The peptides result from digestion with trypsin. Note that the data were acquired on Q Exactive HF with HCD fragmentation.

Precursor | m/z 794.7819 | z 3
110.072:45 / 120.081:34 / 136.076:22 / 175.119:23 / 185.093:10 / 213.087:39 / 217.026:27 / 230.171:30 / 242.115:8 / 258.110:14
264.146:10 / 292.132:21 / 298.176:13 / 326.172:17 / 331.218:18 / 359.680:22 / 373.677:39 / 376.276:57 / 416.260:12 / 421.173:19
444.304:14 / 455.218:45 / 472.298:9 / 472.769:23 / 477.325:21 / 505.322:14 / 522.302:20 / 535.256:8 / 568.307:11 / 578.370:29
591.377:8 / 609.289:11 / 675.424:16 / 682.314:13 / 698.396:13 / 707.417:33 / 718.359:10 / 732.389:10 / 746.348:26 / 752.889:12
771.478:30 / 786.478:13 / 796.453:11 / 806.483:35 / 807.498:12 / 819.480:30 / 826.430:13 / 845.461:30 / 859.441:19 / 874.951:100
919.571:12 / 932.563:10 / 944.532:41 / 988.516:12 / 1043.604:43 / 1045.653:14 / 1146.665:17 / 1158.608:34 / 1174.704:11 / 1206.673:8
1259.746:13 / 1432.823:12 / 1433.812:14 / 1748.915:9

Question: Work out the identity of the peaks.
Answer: y(1) at 376.276; y(2) at 477.325; y(3) at 578.370; y(4) at 707.417; y(5) at 806.483; y(6) at 919.571; b(2) at 472.298; b(4) at 698.396; b(5) at 845.461; b(6) at 944.532; b(7) at 1043.604; b(8) at 1206.673; a(1) at 331.218; a(2) at 444.304; YQE internal at 421.173; F immonium at 120.081; Y immonium at 136.076; cleaved tag at 230.171

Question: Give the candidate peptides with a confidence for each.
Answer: [TMT6plex]-ELPEFVVYQEIVETTK[TMT6plex] (near certain)
Apparently also in the isolation window: [TMT6plex]-TIFLDLIELQR, charge 2, m/z 795.48; its peaks: y(1) at 175.119; y(3) at 416.260; y(6) at 771.478; b(5) at 819.480; b(6) at 932.563; b(7) at 1045.653; b(8) at 1174.704; y(10) at 1259.746